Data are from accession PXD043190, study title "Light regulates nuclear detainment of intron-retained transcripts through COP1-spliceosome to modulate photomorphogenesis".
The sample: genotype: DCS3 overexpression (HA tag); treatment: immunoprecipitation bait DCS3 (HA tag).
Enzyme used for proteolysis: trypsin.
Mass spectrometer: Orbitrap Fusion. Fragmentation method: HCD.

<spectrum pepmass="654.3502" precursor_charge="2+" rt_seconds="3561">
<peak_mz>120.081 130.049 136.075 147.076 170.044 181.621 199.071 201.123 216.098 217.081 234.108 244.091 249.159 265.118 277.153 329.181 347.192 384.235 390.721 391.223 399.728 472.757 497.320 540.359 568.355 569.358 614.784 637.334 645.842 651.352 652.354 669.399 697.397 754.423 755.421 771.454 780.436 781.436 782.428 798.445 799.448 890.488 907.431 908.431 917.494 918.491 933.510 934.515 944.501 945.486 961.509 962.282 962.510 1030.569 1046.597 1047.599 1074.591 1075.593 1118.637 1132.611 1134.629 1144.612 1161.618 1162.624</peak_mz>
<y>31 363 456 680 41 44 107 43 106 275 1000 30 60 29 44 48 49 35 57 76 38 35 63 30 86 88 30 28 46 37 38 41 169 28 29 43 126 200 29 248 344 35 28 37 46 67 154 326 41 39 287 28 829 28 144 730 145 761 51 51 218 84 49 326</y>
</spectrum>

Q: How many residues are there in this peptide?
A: 11 residues.

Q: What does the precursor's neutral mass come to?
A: Applying (m/z − 1.00728) × 2 yields 1306.686 Da.

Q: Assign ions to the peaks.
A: 147.076 -> y1 +Q; 234.108 -> y2 +S; 347.192 -> y3 +L; 384.235 -> b3 +RVQ; 497.320 -> b4 +L; 568.355 -> b5 +A; 697.397 -> b6 +E; 798.445 -> b7 +T; 399.728 -> b7^2; 961.509 -> b8 +Y; 1074.591 -> b9 +L; 1161.618 -> b10 +S; 130.049 -> y1-NH3; 216.098 -> y2-H2O; 217.081 -> y2-NH3; 329.181 -> y3-H2O; 907.431 -> y8-NH3; 780.436 -> b7-H2O; 390.721 -> b7-H2O^2; 540.359 -> a5; 669.399 -> a6; 933.510 -> a8; 1046.597 -> a9; 645.842 -> p-NH3^2; 201.123 -> int LS; 249.159 -> int YL-CO; 265.118 -> int TY; 277.153 -> int YL; 136.075 -> imm Y

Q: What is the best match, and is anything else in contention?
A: {"RVQLAETYLSQ": "99%"}

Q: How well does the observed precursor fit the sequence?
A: m/z calculated: 654.3513. Resulting error: -1.7 ppm.

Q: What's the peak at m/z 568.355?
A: Ion b5 is the peak at m/z 568.355: the first 5 residues (RVQLA), charge 1+.

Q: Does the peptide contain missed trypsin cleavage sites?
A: 1 missed, following R1.

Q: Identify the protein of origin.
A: Ribulose bisphosphate carboxylase/oxygenase activase, chloroplastic (RCA, P10896), residues 409 to 419; number of other genes with the same peptide: 1.